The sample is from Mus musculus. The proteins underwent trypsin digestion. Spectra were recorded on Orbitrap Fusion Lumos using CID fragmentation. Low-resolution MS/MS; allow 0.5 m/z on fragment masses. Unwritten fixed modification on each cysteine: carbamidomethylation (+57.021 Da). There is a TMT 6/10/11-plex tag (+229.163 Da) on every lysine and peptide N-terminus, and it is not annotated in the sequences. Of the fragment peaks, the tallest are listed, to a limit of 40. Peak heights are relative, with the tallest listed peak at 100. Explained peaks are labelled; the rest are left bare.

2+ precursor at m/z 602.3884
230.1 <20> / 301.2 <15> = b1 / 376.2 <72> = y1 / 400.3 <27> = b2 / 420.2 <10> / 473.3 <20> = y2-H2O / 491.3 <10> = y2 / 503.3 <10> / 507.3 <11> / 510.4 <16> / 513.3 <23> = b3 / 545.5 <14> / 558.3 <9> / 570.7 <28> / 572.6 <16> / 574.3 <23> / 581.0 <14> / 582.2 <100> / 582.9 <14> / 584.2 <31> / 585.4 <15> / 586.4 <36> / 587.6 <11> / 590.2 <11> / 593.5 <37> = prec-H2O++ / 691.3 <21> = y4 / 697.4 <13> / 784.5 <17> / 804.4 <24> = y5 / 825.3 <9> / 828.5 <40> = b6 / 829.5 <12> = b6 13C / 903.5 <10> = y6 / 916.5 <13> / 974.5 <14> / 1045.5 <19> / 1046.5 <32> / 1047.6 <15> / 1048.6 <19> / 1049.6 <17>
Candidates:
- AVLSLDK (prob. 95%)
Calculated mass: 1202.7640 Da
Error: -1.5 ppm
Cleavages seen: 5 of 6
Precursor neutral mass: 1202.762 Da